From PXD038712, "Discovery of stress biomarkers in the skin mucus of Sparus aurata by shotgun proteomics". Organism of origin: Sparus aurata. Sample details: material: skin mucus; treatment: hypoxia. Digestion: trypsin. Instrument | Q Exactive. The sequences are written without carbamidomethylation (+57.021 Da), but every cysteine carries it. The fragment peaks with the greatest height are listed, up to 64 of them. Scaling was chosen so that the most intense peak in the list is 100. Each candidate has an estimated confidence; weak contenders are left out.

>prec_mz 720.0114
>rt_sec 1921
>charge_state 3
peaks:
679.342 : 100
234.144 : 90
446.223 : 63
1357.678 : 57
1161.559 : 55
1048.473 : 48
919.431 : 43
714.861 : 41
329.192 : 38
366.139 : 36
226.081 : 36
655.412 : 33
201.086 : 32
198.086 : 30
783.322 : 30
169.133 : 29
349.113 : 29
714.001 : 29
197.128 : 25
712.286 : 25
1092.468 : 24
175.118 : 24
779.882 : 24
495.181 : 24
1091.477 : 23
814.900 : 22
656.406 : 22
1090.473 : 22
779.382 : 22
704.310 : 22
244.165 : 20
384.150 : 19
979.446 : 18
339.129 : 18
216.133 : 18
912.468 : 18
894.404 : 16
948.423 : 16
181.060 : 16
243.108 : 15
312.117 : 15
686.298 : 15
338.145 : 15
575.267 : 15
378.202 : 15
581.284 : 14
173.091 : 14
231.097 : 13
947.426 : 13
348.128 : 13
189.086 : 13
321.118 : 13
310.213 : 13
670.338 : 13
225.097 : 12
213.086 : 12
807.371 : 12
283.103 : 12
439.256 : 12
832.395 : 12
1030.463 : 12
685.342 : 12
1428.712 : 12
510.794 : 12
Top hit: QNGTEAEAPVIESKEEPDSK
How sure: high
Monoisotopic mass: 2157.0073 Da | Precursor error: +2.3 ppm | Share of listed intensity explained: 66% | Bond coverage: 13 of 19 | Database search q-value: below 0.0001 | Protein: Tripartite motif containing 16 (trim16, A0A671XPR1) | Position in protein: 66-85
Peak labels: 679.342 = y12++; 234.144 = y2; 446.223 = y4; 1357.678 = y12; 1161.559 = y10; 1048.473 = y9; 919.431 = y8; 714.861 = y13++; 226.081 = b2-NH3; 201.086 = internal EA; 783.322 = b8-H2O; 169.133 = internal PV-CO; 714.001 = precursor-H2O+++; 197.128 = internal PV; 712.286 = b7-H2O; 779.882 = y14++ 13C; 814.900 = y15++; 779.382 = y14++; 704.310 = y6; 384.150 = b4-NH3; 979.446 = b10-H2O; 216.133 = y2-H2O; 243.108 = b2; 686.298 = y6-H2O; 575.267 = y5; 581.284 = y10++; 173.091 = internal EA-CO; 231.097 = internal TE; 310.213 = internal PVI; 670.338 = y12-H2O++; 225.097 = b2-H2O; 213.086 = internal PD; 283.103 = b3-NH3; 439.256 = internal PVIE; 832.395 = y7; 1030.463 = y9-H2O; 1428.712 = y13